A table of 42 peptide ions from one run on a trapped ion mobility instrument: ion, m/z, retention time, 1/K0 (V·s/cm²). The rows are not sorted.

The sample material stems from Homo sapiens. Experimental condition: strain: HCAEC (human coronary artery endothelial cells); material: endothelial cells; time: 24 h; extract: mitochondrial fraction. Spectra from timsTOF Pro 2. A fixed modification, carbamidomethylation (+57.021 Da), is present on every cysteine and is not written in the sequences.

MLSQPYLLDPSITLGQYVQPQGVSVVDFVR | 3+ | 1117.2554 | 52.6 min | 1.122
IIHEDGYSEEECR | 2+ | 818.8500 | 10.1 min | 1.017
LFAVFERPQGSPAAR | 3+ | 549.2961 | 26.6 min | 0.819
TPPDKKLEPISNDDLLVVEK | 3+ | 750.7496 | 29.3 min | 0.903
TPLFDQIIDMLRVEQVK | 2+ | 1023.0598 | 52.3 min | 1.209
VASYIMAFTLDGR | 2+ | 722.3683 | 43.1 min | 0.990
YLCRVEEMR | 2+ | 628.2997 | 12.5 min | 0.938
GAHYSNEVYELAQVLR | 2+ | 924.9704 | 38.7 min | 1.126
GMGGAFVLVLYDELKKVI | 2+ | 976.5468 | 54.1 min | 1.262
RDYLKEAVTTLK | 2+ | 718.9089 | 21.7 min | 1.016
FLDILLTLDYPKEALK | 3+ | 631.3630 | 50.7 min | 0.933
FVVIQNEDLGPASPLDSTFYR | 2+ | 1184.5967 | 46.2 min | 1.268
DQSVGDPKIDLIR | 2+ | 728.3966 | 25.9 min | 1.049
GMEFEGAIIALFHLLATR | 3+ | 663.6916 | 54.5 min | 0.867
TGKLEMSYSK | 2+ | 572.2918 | 9.8 min | 0.865
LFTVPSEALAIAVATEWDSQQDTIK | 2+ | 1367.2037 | 52.9 min | 1.424
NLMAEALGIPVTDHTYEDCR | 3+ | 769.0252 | 39.2 min | 0.903
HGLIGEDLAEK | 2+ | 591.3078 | 17.0 min | 0.881
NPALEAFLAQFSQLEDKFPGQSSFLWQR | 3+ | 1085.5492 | 53.3 min | 1.146
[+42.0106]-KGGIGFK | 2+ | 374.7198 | 21.6 min | 0.729
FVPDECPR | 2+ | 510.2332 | 12.2 min | 0.830
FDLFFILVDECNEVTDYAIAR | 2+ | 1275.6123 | 54.2 min | 1.316
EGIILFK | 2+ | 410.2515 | 31.8 min | 0.744
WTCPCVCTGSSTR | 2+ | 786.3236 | 17.1 min | 0.992
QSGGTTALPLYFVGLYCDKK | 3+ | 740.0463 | 45.2 min | 0.982
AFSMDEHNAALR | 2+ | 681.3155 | 16.3 min | 0.959
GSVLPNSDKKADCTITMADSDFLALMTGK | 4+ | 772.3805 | 46.6 min | 0.875
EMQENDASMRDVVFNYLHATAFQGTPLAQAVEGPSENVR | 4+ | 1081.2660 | 50.4 min | 1.092
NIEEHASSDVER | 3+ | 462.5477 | 8.4 min | 0.737
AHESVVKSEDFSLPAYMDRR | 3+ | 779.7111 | 25.4 min | 1.022
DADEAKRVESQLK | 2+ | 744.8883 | 12.4 min | 0.982
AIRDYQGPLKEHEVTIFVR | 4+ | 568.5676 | 27.5 min | 0.872
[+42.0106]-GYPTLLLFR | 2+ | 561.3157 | 43.8 min | 0.886
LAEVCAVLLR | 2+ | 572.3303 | 33.4 min | 0.873
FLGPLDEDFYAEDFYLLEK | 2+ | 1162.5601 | 52.5 min | 1.260
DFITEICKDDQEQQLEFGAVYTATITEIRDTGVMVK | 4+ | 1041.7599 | 52.3 min | 1.162
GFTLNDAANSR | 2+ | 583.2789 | 17.1 min | 0.894
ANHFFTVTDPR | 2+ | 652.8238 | 19.3 min | 0.947
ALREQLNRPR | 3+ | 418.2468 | 8.0 min | 0.722
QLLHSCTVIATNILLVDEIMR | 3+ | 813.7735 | 50.5 min | 0.946
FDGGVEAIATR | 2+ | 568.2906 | 21.3 min | 0.864
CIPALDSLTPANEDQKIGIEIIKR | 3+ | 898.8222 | 41.4 min | 1.085